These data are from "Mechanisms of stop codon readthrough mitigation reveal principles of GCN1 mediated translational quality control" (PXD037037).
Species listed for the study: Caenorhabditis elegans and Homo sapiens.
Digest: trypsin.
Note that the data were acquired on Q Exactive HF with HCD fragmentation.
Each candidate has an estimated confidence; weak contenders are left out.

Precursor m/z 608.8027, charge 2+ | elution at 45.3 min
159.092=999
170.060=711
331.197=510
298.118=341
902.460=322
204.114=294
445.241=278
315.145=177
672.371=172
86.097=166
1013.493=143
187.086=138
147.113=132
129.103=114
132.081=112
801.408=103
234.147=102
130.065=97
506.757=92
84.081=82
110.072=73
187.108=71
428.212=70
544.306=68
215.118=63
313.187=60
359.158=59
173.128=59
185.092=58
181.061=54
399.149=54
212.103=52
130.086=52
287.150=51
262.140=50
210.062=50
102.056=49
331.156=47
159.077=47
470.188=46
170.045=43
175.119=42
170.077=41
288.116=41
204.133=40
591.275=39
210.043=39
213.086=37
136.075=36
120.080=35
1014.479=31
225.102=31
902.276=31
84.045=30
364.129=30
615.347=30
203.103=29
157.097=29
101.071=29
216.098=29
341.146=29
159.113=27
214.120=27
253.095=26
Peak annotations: 159.092 is immonium W | 331.197 is y3 | 298.118 is b2-NH3 | 902.460 is y9 | 445.241 is y4 | 315.145 is b2 | 672.371 is y7 | 1013.493 is y10-NH3 | 147.113 is y1 | 129.103 is y1-H2O | 801.408 is y8 | 234.147 is y2 | 506.757 is y10-H2O(2+) | 84.081 is immonium K-NH3 | 428.212 is y4-NH3 | 544.306 is y5 | 313.187 is y3-H2O | 359.158 is int(QTE) | 185.092 is int(PS) | 212.103 is int(NP) | 130.086 is y1-NH3 | 287.150 is a2 | 102.056 is immonium E | 84.045 is immonium E-H2O | 615.347 is y6 | 157.097 is int(PS-CO) | 101.071 is immonium Q | 341.146 is int(QTE-H2O) | 214.120 is int(VN)
Suggested sequence: WQTEGAVNPSK - very strong
Molecular formula: C53H81N15O18; Monoisotopic mass: 1215.5884 Da; Mass error: +2.0 ppm; Explained intensity: 61%; Protein: C-type lectin domain-containing protein 88 (clec-88, Q86NG3); Residues: 157-167; Species: Caenorhabditis elegans; Order taken from the database: W1-Q2